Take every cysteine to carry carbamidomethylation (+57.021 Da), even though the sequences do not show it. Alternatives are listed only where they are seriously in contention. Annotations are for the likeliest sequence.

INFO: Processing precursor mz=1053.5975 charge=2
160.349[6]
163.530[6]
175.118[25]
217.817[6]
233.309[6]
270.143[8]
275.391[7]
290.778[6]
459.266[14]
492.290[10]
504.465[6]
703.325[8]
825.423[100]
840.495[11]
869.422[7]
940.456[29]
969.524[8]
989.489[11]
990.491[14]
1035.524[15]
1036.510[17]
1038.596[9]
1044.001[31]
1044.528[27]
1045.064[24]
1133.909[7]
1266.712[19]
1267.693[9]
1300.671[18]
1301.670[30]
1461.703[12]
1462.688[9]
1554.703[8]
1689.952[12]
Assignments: 175.118 -> y1; 969.524 -> y9; 1266.712 -> y12; 840.495 -> b8; 1689.952 -> b17; 270.143 -> b3-H2O
Interpretation: ISSLPVSRPISPSPSAILER
Posterior probability: 0.60
Measured neutral mass: 2105.180 Da

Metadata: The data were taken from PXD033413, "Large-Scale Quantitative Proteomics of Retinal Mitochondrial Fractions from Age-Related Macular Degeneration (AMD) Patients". Material from Homo sapiens was analysed. Experimental condition: material: retinal pigment epithelium, organelle-enriched fraction; clinical group: early AMD (Minnesota Grading System stage 2). The digestion used trypsin. The peptides were measured on Orbitrap Fusion Lumos.